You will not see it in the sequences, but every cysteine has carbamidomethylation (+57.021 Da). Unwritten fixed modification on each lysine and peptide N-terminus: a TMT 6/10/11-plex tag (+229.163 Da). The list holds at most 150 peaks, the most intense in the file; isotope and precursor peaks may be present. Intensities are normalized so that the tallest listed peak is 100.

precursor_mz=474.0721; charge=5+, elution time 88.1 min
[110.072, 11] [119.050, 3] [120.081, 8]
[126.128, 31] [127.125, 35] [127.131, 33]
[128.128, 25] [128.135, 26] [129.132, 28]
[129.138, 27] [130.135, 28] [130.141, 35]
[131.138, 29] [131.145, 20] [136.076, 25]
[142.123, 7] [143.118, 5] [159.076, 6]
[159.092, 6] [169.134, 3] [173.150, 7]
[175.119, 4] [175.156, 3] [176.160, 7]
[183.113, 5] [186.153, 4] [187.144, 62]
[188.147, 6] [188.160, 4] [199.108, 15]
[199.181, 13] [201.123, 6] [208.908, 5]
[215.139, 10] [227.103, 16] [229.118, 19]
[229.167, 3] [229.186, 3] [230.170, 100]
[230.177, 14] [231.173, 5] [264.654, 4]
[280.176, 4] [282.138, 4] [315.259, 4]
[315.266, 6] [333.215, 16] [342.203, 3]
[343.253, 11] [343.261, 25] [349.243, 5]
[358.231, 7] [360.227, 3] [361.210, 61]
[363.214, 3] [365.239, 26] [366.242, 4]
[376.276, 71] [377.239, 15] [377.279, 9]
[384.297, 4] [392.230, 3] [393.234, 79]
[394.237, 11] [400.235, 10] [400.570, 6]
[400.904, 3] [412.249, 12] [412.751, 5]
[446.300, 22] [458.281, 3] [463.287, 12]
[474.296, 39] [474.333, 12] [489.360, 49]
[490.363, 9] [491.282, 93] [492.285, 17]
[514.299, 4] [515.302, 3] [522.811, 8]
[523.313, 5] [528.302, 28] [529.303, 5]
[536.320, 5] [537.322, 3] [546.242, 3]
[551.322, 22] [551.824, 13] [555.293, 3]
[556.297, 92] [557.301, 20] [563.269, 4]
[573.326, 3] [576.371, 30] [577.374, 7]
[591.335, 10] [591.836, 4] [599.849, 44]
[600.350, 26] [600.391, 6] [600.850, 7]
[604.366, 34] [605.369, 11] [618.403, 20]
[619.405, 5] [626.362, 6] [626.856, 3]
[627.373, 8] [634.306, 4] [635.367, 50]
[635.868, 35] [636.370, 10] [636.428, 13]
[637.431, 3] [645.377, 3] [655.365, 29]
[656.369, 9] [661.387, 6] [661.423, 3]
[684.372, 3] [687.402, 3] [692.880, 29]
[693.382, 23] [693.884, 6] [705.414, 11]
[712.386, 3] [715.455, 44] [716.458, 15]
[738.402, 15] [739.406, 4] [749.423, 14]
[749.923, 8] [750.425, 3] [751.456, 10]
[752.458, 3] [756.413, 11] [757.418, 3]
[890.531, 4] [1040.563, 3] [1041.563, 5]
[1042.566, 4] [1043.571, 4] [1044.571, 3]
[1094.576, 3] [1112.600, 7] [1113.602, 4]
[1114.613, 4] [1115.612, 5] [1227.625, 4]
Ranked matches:
1) YYVTIIDAPGHRDFIK (99%)
PTMs: only the fixed ones
Calculated mass: 2365.3200 Da
Share of listed intensity explained: 65%
Backbone bonds with an ion: 14 of 15
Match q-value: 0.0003
Ions assigned: tag ion (230.170), b2 (556.297), b1 (393.234), y1 (376.276), internal TI-CO (187.144), y9++ (635.367), y2 (489.360), y8++ (599.849), reporter ion (127.125), y9++ isotope (635.868), reporter ion (130.141), reporter ion (127.131), reporter ion (126.128), y10++ (692.880), reporter ion (131.138), b3 (655.365), a2 (528.302), reporter ion (130.135), reporter ion (129.132), reporter ion (129.138), y8++ isotope (600.350), a1 (365.239), reporter ion (128.135), reporter ion (128.128), Y immonium (136.076), y10++ isotope (693.382), y7++ (551.322), reporter ion (131.145), b2 isotope (557.301), internal ID (229.118), b4-H2O (738.402), y11++ (749.423), y3 (636.428), y7++ isotope (551.824), H immonium (110.072), b1 isotope (394.237), b4 (756.413), y8+++ (400.235), y9++ 2nd isotope (636.370), internal TI (215.139), y8-NH3++ (591.335), y4 (751.456), y1 isotope (377.279), b3 isotope (656.369), y2 isotope (490.363), F immonium (120.081), y6++ (522.811), a3 (627.373), y11++ isotope (749.923), y8++ 2nd isotope (600.850), y8+++ isotope (400.570), y9-H2O++ (626.362), y10++ 2nd isotope (693.884), internal VT (201.123), internal TI-CO isotope (188.147), internal VT-H2O (183.113), tag ion isotope (231.173), a2 isotope (529.303), y6++ isotope (523.313), y8-NH3++ isotope (591.836), internal PGHRD (563.269), b4-H2O isotope (739.406), y5-NH3 (890.531), y6-NH3++ (514.299), a1 isotope (366.242), y11++ 2nd isotope (750.425), y8+++ 2nd isotope (400.904), b4 isotope (757.418), y4 isotope (752.458), internal IID (342.203), y3 isotope (637.431), y10-NH3++ (684.372)

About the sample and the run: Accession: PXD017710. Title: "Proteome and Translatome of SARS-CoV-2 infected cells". Sample source (organism): Homo sapiens. Sample details: run type: fraction series; material: cells; fraction: 6. Digestion of the proteins employed trypsin. These are HCD spectra acquired on Q Exactive HF.